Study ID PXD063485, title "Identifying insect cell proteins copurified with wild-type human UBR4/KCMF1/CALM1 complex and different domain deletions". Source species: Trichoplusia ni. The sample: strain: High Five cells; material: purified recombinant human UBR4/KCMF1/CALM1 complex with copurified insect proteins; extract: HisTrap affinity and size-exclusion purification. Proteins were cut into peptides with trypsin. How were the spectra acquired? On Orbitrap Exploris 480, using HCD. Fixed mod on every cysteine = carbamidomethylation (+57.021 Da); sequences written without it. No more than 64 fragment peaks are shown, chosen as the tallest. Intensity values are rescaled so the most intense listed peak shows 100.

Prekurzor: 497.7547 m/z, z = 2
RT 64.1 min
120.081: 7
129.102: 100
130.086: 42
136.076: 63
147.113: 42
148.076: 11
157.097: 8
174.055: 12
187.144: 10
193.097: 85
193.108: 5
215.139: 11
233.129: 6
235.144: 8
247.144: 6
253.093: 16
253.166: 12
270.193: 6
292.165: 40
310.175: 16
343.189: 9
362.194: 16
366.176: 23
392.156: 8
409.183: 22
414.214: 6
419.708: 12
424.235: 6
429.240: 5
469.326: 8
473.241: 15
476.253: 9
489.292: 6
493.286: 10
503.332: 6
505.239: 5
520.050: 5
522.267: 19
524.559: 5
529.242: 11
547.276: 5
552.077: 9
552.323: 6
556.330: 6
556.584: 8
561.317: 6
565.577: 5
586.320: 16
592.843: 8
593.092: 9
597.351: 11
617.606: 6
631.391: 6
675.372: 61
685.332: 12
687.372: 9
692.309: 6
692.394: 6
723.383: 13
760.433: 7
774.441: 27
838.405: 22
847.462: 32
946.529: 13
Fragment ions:
147.113	y(1) +K
310.175	y(2) +Y
473.241	y(3) +Y
586.320	y(4) +L
723.383	y(5) +H
362.194	y(5)^2
838.405	y(6) +D
419.708	y(6)^2
157.097	b(1) +[+43.0058]-I
409.183	b(3) +DH
522.267	b(4) +L
685.332	b(5) +Y
130.086	y(1)-17
292.165	y(2)-18
129.102	a(1)
253.093	internal DH
366.176	internal DHL
414.214	internal HLY
529.242	internal DHLY
136.076	Y immonium
Potential peptides:
1) [+43.0058]-IDHLYYK - 85%
Mods: carbamylation on the N-terminus
Elemental formula: C47H67N11O13
Mass error: +2.9 ppm
Explained intensity: 50%
Backbone bonds with an ion: 6 of 6
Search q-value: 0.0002
Taxon: Trichoplusia ni
Order taken from the database: none